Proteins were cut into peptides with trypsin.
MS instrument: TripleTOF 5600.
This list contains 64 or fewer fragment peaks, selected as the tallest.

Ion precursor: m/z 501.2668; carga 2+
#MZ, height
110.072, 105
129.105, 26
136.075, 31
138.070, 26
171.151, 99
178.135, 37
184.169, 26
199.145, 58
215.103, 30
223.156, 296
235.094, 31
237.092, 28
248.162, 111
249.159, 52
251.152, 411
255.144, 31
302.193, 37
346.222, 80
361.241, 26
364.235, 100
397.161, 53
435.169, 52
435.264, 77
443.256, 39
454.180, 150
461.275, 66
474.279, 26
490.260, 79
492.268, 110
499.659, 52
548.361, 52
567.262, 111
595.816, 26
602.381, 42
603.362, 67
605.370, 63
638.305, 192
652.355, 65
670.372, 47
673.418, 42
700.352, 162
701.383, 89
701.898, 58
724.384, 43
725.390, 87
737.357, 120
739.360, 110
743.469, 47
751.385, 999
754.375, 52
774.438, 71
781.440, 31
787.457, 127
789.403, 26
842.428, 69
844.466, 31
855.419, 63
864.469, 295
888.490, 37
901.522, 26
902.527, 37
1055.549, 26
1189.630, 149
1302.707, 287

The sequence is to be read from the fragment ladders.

Precursor (2+) at m/z 501.2668: neutral mass 1000.519 Da.

Beginning at water plus a proton (19.018), read the y ions from the C-terminus:
y2 248.162: +229.144 = a gap, perhaps K + T
y3 397.161: +148.999 = C(+45.99)
y4 454.180: +57.019 = G
y5 567.262: +113.082 = L/I
y6 638.305: +71.043 = A
y7 751.385: +113.080 = L/I
y8 864.469: +113.084 = L/I
End of the y ladder to MH+: 137.06 = H

The b ions, taken from the N-terminus, build up from a proton (1.007):
b2 251.152: +250.145 = a gap, perhaps H + L/I
b3 364.235: +113.083 = L/I
b4 435.264: +71.029 = A
b5 548.361: +113.097 = L/I
b6 605.370: +57.009 = G
b7 754.375: +149.005 = C(+45.99)
b8 855.419: +101.044 = T
Delta mass, final b ion to full peptide (MH+ minus water): 128.10 = K

So the match is HLLAIGC[+45.9877]TK, and its mass works out to 1000.520 Da. The mass differences alone cannot distinguish L from I.

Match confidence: 0.99
Identified fragments:
- 248.162: y2
- 397.161: y3
- 454.180: y4
- 567.262: y5
- 638.305: y6
- 751.385: y7
- 864.469: y8
- 251.152: b2
- 364.235: b3
- 435.264: b4
- 548.361: b5
- 605.370: b6
- 754.375: b7
- 855.419: b8
- 129.105: y1-18
- 346.222: b3-18
- 223.156: a2
- 492.268: p-18^2
- 110.072: imm. H